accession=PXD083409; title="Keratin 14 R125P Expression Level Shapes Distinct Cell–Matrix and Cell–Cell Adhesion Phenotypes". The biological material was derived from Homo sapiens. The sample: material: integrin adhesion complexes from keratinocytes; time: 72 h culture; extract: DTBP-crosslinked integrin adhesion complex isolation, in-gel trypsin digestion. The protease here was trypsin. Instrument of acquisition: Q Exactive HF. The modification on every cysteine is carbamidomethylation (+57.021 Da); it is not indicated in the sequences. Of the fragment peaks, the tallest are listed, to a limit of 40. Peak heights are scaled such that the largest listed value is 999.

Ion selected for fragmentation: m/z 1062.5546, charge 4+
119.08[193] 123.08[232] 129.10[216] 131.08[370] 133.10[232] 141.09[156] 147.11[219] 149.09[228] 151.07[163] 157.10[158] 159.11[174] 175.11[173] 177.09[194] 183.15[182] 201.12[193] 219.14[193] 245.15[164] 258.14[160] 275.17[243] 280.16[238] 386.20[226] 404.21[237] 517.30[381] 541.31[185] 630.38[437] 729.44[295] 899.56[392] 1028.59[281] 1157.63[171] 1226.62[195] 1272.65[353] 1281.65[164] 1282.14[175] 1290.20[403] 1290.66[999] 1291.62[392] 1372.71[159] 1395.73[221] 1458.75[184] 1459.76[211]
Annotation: 147.11 is y1 +K | 275.17 is y2 +Q | 404.21 is y3 +E | 517.30 is y4 +L | 630.38 is y5 +L | 729.44 is y6 +V | 899.56 is y8 +GL | 1028.59 is y9 +E | 1157.63 is y10 +E | 1272.65 is y11 +D | 1458.75 is y13 +SV | 541.31 is b6 | 129.10 is y1-H2O | 258.14 is y2-NH3 | 386.20 is y3-H2O | 1281.65 is b24-NH3++ | 1459.76 is y13 iso1
Best candidate: AKNAGVTIQDTLNTLDGLLHLM(+15.99)DQPLSVDEEGLVLLEQK (90%)
Molecular formula: C184H308N48O64S
Theoretical neutral mass: 4246.2043 Da
Matched intensity: 43%
Backbone bonds with an ion: 12 of 38
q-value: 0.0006
Taxon: Homo sapiens
Neutral mass: 4246.189 Da